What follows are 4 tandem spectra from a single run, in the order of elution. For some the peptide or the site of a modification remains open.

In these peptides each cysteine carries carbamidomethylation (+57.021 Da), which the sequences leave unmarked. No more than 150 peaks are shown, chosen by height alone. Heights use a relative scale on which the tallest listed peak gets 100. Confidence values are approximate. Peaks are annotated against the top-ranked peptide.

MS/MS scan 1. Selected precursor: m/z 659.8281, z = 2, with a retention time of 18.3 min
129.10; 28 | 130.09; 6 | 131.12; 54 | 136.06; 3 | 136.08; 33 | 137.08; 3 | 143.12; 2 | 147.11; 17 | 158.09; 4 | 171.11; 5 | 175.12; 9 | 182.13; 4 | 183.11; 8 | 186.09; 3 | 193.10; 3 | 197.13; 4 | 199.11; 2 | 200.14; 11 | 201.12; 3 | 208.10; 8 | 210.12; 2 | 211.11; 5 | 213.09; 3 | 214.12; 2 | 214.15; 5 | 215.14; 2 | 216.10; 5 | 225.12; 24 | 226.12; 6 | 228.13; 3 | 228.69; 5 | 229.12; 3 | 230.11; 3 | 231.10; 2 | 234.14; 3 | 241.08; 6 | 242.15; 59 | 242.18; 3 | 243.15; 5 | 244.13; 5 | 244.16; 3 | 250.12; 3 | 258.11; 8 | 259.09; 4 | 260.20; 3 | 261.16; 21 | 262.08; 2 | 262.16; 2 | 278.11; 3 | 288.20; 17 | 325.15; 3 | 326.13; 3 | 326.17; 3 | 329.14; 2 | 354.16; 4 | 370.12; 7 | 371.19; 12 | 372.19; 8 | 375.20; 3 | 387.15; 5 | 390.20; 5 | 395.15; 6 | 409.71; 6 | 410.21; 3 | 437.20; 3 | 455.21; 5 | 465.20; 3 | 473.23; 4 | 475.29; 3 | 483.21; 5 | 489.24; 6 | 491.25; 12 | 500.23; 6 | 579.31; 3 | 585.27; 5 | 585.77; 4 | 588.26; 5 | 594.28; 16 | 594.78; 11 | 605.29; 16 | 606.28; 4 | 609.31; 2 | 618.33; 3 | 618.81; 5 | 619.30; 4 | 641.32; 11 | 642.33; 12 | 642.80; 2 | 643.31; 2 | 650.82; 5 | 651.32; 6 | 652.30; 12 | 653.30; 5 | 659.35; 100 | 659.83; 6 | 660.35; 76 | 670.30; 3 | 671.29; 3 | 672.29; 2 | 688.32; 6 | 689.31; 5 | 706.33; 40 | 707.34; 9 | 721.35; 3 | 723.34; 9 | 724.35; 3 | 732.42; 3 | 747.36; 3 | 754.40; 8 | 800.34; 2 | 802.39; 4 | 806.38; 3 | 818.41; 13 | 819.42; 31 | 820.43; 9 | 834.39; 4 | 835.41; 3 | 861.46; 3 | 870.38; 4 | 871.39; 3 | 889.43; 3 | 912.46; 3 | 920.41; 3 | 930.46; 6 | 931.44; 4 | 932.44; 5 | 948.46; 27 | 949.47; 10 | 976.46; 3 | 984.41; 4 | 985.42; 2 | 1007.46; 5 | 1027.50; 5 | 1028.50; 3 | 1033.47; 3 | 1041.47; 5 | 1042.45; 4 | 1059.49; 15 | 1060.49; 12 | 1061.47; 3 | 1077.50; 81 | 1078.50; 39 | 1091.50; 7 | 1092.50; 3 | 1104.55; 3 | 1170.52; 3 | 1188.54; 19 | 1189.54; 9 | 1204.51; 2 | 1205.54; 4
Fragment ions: none made
Best hit: none found

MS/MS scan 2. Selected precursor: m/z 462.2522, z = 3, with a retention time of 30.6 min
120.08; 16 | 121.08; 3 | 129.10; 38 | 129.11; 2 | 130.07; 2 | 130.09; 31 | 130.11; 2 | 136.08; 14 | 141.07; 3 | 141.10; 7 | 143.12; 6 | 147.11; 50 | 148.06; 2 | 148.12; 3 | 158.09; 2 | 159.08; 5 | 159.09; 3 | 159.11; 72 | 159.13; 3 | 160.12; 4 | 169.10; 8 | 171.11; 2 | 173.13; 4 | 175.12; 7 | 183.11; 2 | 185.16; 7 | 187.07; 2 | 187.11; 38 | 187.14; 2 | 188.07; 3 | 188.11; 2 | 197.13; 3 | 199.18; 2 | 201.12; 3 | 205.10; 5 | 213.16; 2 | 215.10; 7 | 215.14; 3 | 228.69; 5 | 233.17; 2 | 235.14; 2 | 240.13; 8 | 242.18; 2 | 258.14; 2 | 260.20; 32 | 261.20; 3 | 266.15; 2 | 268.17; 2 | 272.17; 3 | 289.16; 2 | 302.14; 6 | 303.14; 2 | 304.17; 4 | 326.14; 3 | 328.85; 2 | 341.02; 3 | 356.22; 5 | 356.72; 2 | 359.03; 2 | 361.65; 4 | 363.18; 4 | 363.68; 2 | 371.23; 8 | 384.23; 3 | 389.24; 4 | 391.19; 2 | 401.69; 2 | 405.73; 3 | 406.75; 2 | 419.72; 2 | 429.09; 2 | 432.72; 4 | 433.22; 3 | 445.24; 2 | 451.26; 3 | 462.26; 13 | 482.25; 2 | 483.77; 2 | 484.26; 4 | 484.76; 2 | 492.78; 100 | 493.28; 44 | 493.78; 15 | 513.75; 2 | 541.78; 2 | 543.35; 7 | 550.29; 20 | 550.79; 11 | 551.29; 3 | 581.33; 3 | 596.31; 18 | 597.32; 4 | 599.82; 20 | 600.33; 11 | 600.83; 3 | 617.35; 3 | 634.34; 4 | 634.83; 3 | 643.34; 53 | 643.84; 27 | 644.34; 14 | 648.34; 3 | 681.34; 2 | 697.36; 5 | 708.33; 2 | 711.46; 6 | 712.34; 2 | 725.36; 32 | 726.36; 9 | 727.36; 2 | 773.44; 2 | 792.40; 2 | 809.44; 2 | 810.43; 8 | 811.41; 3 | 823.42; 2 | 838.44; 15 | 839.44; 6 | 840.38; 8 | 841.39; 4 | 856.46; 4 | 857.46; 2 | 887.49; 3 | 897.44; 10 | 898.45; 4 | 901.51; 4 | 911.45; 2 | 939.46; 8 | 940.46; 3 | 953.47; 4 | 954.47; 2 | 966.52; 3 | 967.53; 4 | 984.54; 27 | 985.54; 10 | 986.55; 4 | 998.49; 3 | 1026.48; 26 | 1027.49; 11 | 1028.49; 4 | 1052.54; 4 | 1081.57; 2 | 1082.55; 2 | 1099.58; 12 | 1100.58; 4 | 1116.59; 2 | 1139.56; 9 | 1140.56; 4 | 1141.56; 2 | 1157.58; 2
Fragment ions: 147.11 = y1 +K, 389.24 = y3 +E[+14.0157]V, 617.35 = y5 +LD, 773.44 = y6 +R, 887.49 = y7 +N, 984.54 = y8 +P, 492.78 = y8^2+, 1099.58 = y9 +D, 550.29 = y9^2+, 599.82 = y10^2+ +V, 643.34 = y11^2+ +S, 187.11 = b2 +VS, 1139.56 = b10, 129.10 = y1-H2O, 130.09 = y1-NH3, 371.23 = y3-H2O, 483.77 = y8-H2O^2+, 484.26 = y8-NH3^2+, 1081.57 = y9-H2O, 1082.55 = y9-NH3, 541.78 = y9-NH3^2+, 634.34 = y11-H2O^2+, 634.83 = y11-NH3^2+, 169.10 = b2-H2O, 268.17 = b3-H2O, 159.11 = a2, 215.10 = int. VD, 384.23 = int. NRL, 596.31 = int. PNRLD, 129.11 = imm. R, 148.12 = y1 iso1, 160.12 = a2 iso1, 188.11 = b2 iso1, 484.76 = y8-NH3^2+ iso1, 493.28 = y8^2+ iso1, 493.78 = y8^2+ iso2, 550.79 = y9^2+ iso1, 551.29 = y9^2+ iso2, 597.32 = int. PNRLD iso1, 600.33 = y10^2+ iso1, 600.83 = y10^2+ iso2, 643.84 = y11^2+ iso1, 644.34 = y11^2+ iso2, 985.54 = y8 iso1, 986.55 = y8 iso2, 1100.58 = y9 iso1, 1140.56 = b10 iso1, 1141.56 = b10 iso2
Best hit: VSVDPNRLDE[+14.0157]VK [0.25]; other [0.75]

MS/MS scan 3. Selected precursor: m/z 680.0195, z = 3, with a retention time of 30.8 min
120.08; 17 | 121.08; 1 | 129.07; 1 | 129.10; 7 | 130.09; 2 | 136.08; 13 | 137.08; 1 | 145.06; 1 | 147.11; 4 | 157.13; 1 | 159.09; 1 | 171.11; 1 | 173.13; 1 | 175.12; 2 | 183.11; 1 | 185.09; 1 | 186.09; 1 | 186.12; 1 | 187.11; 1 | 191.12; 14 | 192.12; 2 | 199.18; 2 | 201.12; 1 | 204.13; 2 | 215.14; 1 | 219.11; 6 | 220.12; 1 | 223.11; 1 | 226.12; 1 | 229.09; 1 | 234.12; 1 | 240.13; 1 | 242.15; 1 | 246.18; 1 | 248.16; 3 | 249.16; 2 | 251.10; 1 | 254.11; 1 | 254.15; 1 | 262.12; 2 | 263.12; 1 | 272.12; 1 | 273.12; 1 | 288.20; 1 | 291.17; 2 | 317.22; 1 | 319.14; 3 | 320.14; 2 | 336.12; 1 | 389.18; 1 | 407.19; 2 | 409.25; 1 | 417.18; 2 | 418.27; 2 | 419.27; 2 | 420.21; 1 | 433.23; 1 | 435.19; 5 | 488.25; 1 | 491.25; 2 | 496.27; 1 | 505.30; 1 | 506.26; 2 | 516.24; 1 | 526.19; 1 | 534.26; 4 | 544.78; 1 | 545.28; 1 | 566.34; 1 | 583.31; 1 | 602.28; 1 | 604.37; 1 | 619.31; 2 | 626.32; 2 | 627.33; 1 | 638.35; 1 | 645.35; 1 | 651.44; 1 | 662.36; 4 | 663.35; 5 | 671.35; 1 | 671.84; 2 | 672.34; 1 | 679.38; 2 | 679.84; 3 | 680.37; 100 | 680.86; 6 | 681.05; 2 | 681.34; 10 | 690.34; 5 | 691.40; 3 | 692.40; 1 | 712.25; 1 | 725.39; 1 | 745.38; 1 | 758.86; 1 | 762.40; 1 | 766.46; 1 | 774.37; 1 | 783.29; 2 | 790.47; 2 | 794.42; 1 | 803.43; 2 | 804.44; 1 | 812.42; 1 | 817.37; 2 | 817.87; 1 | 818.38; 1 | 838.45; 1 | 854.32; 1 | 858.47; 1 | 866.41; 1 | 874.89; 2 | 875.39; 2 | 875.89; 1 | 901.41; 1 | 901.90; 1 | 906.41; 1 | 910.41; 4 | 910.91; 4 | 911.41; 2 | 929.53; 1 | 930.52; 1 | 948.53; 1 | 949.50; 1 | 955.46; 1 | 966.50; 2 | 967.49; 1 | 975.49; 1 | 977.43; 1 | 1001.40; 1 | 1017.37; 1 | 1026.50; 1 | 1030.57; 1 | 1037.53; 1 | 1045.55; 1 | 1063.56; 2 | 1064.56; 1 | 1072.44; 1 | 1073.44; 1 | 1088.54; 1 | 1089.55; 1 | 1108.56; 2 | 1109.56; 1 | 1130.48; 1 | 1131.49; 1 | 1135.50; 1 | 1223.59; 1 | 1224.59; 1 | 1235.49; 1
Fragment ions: 147.11 = y1 +K, 204.13 = y2 +G, 317.22 = y3 +I, 418.27 = y4 +T, 505.30 = y5 +S, 604.37 = y6 +V, 691.40 = y7 +S, 790.47 = y8 +V, 948.53 = y10 +GT, 1063.56 = y11 +N[+0.9840], 145.06 = b2 +SG, 273.12 = b3 +Q, 626.32 = b6 +KPQ, 725.39 = b7 +V, 812.42 = b8 +S, 975.49 = b9 +Y, 488.25 = b9^2+, 129.10 = y1-H2O, 130.09 = y1-NH3, 186.12 = y2-H2O, 187.11 = y2-NH3, 201.12 = y4-NH3^2+, 930.52 = y10-H2O, 1045.55 = y11-H2O, 967.49 = y19-NH3^2+, 794.42 = b8-H2O, 758.86 = b15-NH3^2+, 336.12 = int. YN[+0.9840]G, 136.08 = imm. Y, 137.08 = imm. Y iso1, 627.33 = b6 iso1, 692.40 = y7 iso1, 1064.56 = y11 iso1
Best hit: SGQKPQVSYN[+0.9840]GTVSVSTIGK [0.90]
Mods: deamidation on N10 | Monoisotopic mass: 2037.0378 Da | Precursor error: -0.6 ppm

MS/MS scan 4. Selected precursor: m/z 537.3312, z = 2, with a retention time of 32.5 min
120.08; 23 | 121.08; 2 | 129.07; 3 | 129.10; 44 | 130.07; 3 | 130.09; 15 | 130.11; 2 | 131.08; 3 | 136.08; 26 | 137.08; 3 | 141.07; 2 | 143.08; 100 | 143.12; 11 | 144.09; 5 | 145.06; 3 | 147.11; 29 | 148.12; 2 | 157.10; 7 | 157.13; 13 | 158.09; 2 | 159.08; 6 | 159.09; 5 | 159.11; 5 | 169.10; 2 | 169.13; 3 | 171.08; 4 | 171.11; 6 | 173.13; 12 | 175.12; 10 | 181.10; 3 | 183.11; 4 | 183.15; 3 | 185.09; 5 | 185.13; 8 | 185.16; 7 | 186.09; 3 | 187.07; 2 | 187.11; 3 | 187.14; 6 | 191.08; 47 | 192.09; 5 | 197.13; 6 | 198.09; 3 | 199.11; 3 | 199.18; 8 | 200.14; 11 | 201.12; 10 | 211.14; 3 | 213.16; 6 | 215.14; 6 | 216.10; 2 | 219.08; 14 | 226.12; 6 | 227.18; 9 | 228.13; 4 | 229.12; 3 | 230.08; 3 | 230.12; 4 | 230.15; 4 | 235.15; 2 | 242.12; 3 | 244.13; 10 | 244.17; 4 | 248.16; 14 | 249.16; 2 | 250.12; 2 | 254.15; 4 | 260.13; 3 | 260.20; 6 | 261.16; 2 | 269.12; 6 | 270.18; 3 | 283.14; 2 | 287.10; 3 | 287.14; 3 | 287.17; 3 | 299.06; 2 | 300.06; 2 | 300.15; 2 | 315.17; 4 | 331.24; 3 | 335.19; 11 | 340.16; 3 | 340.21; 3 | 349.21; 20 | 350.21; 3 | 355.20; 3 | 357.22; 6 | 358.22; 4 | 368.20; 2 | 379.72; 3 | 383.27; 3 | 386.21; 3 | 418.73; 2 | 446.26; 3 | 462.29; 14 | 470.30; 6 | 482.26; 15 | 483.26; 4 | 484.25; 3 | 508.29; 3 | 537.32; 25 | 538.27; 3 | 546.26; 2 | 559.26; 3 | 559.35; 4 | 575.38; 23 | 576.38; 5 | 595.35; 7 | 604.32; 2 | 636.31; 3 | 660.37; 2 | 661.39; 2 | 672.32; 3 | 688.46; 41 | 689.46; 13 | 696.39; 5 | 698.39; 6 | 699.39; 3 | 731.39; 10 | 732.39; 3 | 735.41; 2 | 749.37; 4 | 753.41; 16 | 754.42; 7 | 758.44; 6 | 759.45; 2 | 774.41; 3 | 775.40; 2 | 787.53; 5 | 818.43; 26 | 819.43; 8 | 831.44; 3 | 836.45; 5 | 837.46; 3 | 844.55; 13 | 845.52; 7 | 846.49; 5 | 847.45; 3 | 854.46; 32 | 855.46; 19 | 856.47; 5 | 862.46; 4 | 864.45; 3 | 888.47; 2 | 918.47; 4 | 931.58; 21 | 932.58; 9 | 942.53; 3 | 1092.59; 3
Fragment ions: 147.11 = y1 +K, 248.16 = y2 +T, 349.21 = y3 +T, 462.29 = y4 +I, 575.38 = y5 +L, 688.46 = y6 +I, 787.53 = y7 +V, 844.55 = y8 +G, 931.58 = y9 +S, 143.08 = b2 +AA, 230.12 = b3 +S, 287.14 = b4 +G, 386.21 = b5 +V, 129.10 = y1-H2O, 130.09 = y1-NH3, 230.15 = y2-H2O, 269.12 = b4-H2O, 368.20 = b5-H2O, 198.09 = int. ASG-H2O, 216.10 = int. ASG, 226.12 = int. SGV-H2O, 244.13 = int. SGV, 270.18 = int. GVI, 315.17 = int. ASGV, 357.22 = int. SGVI, 383.27 = int. GVIL, 130.11 = y1-H2O iso1, 144.09 = b2 iso1, 148.12 = y1 iso1, 249.16 = y2 iso1, 350.21 = y3 iso1, 576.38 = y5 iso1, 689.46 = y6 iso1, 932.58 = y9 iso1
Best hit: AASGVILITTK [0.75]; other [0.25]

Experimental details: Proteins were subjected to digestion with trypsin. Acquisition details: instrument Q Exactive HF, fragmentation HCD.